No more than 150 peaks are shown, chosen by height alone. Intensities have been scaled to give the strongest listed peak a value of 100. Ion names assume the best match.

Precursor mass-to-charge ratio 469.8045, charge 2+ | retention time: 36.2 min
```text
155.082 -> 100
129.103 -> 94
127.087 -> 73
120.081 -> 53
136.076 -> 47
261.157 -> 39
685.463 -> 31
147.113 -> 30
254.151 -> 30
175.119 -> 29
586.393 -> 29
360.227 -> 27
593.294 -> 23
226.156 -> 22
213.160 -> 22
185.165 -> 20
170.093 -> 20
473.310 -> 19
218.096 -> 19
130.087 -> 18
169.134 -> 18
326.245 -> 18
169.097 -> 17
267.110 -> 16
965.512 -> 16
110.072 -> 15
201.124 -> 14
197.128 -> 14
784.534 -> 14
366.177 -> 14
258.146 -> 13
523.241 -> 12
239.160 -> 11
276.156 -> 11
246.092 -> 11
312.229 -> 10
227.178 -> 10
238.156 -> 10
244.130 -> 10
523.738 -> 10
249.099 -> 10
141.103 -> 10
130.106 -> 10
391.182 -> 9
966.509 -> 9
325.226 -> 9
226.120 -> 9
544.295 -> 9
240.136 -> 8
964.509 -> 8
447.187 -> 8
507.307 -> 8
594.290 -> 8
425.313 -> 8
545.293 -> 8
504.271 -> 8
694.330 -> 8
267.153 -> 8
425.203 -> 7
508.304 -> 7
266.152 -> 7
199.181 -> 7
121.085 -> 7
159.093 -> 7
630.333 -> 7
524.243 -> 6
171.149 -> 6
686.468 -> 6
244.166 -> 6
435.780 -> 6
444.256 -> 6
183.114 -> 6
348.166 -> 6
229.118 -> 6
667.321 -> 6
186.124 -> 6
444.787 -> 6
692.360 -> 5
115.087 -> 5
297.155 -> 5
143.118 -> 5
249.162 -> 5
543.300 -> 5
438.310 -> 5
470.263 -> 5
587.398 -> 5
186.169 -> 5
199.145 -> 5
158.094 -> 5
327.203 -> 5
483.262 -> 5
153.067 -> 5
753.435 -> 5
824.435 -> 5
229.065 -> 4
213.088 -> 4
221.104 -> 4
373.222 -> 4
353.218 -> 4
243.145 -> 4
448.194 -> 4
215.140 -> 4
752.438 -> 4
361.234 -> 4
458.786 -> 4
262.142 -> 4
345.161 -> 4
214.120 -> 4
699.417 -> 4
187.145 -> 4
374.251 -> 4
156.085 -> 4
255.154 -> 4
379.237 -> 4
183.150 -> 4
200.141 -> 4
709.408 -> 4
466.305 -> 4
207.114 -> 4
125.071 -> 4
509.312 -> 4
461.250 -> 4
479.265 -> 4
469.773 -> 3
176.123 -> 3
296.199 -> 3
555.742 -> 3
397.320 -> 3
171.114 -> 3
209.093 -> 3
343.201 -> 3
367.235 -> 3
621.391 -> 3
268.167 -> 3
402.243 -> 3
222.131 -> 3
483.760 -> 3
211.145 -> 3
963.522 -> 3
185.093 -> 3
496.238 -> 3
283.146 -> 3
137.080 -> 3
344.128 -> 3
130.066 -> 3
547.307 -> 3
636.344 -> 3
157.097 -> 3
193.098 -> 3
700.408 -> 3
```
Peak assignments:
- 147.11: y1
- 261.16: y2
- 360.23: y3
- 473.31: y4
- 586.39: y5
- 685.46: y6
- 784.53: y7
- 155.08: b2
- 254.15: b3
- 353.22: b4
- 466.31: b5
- 129.10: y1-H2O
- 130.09: y1-NH3
- 243.15: y2-H2O
- 244.13: y2-NH3
- 343.20: y3-NH3
- 127.09: a2
- 226.16: a3
- 325.23: a4
- 438.31: a5
- 296.20: internal PVV
- 312.23: internal VVL
- 326.25: internal VLL
- 327.20: internal LVN
- 425.31: internal VVLL
- 130.11: y1-H2O 13C
- 156.09: b2 13C
- 255.15: b3 13C
- 361.23: y3 13C
- 587.40: y5 13C
- 686.47: y6 13C
First choice: GPVVLLVNK, near certain
Modifications: none; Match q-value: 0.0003; Neutral mass: 937.594 Da

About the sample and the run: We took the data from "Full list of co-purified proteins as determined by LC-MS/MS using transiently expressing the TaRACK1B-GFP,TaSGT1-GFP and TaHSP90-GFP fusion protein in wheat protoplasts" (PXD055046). The sample originates from Triticum aestivum. Experimental condition: material: protoplasts; genotype: transient expression of TaSGT1-GFP; treatment: bait TaSGT1-GFP; time: 16 h after transfection; extract: immunoprecipitation eluate. Cleaved with trypsin. Fragmentation | HCD.